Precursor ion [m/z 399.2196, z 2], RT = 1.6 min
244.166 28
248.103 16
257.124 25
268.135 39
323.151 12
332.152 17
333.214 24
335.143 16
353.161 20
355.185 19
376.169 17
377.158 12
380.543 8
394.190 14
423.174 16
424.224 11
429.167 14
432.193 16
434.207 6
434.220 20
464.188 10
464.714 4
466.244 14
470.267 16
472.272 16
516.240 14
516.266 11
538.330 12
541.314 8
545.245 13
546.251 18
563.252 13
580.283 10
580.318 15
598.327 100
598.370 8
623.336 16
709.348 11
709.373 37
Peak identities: 257.124 (b_3), 333.214 (y_3), 355.185 (y_7-NH3²⁺), 470.267 (y_4), 541.314 (y_5), 580.318 (y_6-H2O), 598.327 (y_6), 709.373 (y_7-NH3)
Assignment: AQGAHSVK
Match probability: 0.95
PTMs: none; Calculated mass: 796.4192 Da; Error: +6.9 ppm; Explained intensity: 35%; Cleavages seen: 4 of 7; Taxon: Caulobacter vibrioides; Neutral mass: 796.425 Da; Residues whose order the peaks leave open: A1-Q2, S6-K8

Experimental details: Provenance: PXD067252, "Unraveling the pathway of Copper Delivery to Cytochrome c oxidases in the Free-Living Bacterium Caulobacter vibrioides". Sampled organism(s): Caulobacter vibrioides NA1000. Recorded for this sample: strain: NA1000; material: whole cells. Proteolysis: trypsin. Spectra were acquired on timsTOF Pro.